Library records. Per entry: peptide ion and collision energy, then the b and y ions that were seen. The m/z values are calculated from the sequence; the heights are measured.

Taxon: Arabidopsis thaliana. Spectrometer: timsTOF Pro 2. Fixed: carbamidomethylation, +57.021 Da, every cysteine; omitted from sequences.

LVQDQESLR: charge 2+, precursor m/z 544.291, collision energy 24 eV
<pre>
504.278   806 (y4)
632.336   559 (y5)
747.363   999 (y6)
875.422   861 (y7)
974.490   486 (y8)
</pre>

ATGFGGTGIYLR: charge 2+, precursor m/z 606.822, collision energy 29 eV
<pre>
230.114   764 (b3)
451.266   577 (y3)
621.372   537 (y5)
722.420   194 (y6)
836.462   999 (y8)
1040.552   804 (y10)
</pre>

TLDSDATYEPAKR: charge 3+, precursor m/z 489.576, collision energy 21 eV
<pre>
330.166   508 (b3)
468.251   479 (y8^2)
471.304   263 (y4)
569.280   754 (y10^2)
600.346   561 (y5)
626.794   999 (y11^2)
683.336   824 (y12^2)
763.410   724 (y6)
864.457   532 (y7)
935.495   53 (y8)
1050.521   397 (y9)
</pre>

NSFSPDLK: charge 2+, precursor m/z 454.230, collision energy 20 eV
<pre>
260.197   521 (y2)
349.151   455 (b3)
436.183   383 (b4)
472.277   625 (y4)
559.309   814 (y5)
648.262   455 (b6)
706.377   999 (y6)
793.409   317 (y7)
</pre>